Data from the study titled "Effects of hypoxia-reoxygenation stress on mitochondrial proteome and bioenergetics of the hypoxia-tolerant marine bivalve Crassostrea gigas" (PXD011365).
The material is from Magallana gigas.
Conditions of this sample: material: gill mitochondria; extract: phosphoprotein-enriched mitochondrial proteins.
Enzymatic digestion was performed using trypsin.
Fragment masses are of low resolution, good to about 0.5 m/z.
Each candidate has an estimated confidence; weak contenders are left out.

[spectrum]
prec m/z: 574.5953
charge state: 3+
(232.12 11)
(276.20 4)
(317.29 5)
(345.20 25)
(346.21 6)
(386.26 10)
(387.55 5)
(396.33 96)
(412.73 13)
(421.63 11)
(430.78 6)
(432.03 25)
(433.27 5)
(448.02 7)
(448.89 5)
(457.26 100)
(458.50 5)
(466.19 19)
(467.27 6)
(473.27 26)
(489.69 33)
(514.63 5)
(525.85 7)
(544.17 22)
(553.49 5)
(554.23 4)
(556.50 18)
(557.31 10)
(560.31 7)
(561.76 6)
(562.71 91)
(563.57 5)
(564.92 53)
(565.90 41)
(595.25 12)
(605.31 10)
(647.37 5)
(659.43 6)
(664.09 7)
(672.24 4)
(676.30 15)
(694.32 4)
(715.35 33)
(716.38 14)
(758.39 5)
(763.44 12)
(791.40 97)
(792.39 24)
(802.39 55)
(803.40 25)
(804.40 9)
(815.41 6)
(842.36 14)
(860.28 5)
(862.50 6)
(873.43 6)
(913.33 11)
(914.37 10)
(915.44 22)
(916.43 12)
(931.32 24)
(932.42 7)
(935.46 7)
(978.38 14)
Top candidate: ANNEAGDSTAPVQEYR, 0.99
Molecular formula: C70H108N22O29
Calculated mass: 1720.7653 Da
Intensity explained: 42%
Bonds covered: 6 of 15
Order taken from the database: A1-E4, A5-D7, S8-T9, Q13-R16
Marked peaks: 595.25: y4, 694.32: y5, 791.40: y6, 396.33: y6++, 862.50: y7, 525.85: y9++, 647.37: y12++, 672.24: b7, 860.28: b9, 430.78: b9++, 931.32: b10, 466.19: b10++, 676.30: y5-H2O, 473.27: y8-H2O++, 842.36: b9-H2O, 421.63: b9-H2O++, 913.33: b10-H2O, 457.26: b10-H2O++, 792.39: y6 13C, 932.42: b10 13C